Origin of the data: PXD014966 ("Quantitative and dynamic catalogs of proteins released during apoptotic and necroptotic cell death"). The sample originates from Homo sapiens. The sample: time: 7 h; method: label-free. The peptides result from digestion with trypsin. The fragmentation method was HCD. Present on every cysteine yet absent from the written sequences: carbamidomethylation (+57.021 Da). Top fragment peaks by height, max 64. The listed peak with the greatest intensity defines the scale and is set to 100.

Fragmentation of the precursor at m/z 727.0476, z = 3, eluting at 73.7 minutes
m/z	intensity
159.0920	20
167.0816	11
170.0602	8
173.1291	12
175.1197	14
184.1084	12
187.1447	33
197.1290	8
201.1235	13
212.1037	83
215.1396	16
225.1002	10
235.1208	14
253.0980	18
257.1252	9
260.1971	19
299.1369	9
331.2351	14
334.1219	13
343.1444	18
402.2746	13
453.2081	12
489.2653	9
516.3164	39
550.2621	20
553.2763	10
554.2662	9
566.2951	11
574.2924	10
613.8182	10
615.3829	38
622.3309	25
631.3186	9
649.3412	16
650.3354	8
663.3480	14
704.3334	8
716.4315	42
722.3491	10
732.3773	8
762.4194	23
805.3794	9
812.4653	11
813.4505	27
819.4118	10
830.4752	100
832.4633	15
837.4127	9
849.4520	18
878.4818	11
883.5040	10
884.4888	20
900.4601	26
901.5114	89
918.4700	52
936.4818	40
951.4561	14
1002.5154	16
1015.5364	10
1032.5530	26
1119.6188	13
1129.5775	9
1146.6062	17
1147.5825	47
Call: VPHSLDLSSPNMANTVNAALK (confidence 0.99)
Molecular formula: C93H155N27O31S | Calculated mass: 2178.1103 Da | Cleavages seen: 15 of 20 | Source protein: E3 ubiquitin-protein ligase HUWE1 (HUWE1, Q7Z6Z7) | Location: 2228-2248 | Species: Homo sapiens | Residues the ladder does not order: V1-P2, H3-D6, L20-K21
Assigned peaks: 830.4752: y_8, 901.5114: y_9, 212.1037: internal PN, 918.4700: b_9-H2O, 1147.5825: b_11, 716.4315: y_7, 936.4818: b_9, 516.3164: y_5, 615.3829: y_6, 813.4505: y_8-NH3, 1032.5530: y_10, 622.3309: y_12 2+, 762.4194: b_7, 884.4888: y_9-NH3, 550.2621: internal PHSLD, 260.1971: y_2, 849.4520: b_8, 343.1444: internal PNM, 1146.6062: y_11, 649.3412: b_6, 235.1208: internal PH, 331.2351: y_3, 951.4561: b_19-H2O 2+, 663.3480: internal PHSLDL, 402.2746: y_4, 201.1235: internal SL, 453.2081: internal HSLD, 173.1291: internal SL-CO, 184.1084: internal PN-CO, 812.4653: y_8-H2O, 1015.5364: b_10-H2O, 613.8182: y_12-NH3 2+, 574.2924: b_11 2+, 883.5040: y_9-H2O, 225.1002: internal HS, 257.1252: internal NAA, 631.3186: b_6-H2O, 299.1369: internal SPN, 1129.5775: b_11-H2O, 197.1290: b_2